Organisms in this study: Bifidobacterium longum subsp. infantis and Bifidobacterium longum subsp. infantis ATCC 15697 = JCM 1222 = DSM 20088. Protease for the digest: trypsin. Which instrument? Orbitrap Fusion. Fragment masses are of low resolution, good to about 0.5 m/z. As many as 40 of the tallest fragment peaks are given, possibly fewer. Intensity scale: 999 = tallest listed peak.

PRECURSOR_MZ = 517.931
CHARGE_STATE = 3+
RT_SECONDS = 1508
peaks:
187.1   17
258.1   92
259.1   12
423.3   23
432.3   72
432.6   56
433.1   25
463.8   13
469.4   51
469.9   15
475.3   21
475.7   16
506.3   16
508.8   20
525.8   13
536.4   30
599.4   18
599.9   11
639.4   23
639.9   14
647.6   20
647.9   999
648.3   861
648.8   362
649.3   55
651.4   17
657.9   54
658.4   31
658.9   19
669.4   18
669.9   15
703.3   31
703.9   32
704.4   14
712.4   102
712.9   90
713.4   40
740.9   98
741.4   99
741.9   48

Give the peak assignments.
[(423.3, "y3 +YIK"), (536.4, "y4 +L"), (647.9, "y10²⁺"), (712.4, "y11²⁺ +E"), (740.9, "y12²⁺ +G"), (258.1, "b3 +AGE"), (658.4, "b6 +PFR")]

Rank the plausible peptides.
AGEPFRENDLYIK
Confidence: firm
Other contenders: none in contention

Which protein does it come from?
Large ribosomal subunit protein uL22 (rplV, B7GND5, Bifidobacterium longum), residues 65 to 77.